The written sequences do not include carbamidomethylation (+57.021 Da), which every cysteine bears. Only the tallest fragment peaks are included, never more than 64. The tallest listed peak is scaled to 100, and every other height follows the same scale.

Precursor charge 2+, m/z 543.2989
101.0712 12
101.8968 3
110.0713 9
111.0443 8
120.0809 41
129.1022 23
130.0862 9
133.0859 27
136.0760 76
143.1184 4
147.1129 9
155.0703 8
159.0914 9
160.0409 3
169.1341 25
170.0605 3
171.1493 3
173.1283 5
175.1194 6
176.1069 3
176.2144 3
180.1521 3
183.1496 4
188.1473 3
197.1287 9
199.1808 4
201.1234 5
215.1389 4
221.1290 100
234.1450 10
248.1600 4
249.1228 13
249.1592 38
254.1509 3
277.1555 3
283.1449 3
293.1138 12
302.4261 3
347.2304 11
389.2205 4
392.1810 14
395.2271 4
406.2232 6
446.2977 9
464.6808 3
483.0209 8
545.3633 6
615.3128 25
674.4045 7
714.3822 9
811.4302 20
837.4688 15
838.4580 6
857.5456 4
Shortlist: {"TFYEVVLSK": "99%"}
Modified residues: none; Calculated monoisotopic mass: 1084.5805 Da; Measured neutral mass: 1084.583 Da; Order not fixed by the main ion series: T1-F2
Interpreted peaks:
120.0809  immonium F
129.1022  y1-H2O
130.0862  y1-NH3
136.0760  immonium Y
147.1129  y1
173.1283  internal-LS-CO
201.1234  internal-LS
215.1389  y4-NH3 2+
221.1290  a2
234.1450  y2
249.1228  b2
293.1138  internal-YE
347.2304  y3
392.1810  internal-YEV
446.2977  y4
545.3633  y5
674.4045  y6
837.4688  y7

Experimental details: The proteins were cleaved with trypsin. Which instrument? Orbitrap Fusion. Fragment peaks have been charge-reduced to 1+ wherever their charge could be determined.